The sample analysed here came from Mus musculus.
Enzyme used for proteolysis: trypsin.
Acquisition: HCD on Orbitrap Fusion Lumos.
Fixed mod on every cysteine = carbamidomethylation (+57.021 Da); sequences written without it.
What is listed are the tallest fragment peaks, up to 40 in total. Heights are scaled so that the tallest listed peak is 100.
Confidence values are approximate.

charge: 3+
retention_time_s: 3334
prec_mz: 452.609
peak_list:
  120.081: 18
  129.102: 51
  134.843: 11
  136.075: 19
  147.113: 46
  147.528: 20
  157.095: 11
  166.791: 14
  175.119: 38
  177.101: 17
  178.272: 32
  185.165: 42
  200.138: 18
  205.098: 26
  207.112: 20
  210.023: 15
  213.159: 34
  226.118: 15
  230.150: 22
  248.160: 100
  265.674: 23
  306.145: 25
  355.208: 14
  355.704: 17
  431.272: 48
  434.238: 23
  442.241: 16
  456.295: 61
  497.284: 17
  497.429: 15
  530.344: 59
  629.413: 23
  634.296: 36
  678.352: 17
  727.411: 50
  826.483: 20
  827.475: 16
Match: [Carbamyl]-IRELTAVVQKR (possible, 55%)
What each peak is: 129.102 (a1), 157.095 (b1), 175.119 (y1), 265.674 (y4++), 355.208 (b6-H2O++), 431.272 (y3), 442.241 (b3), 530.344 (y4), 629.413 (y5), 727.411 (b6), 826.483 (b7)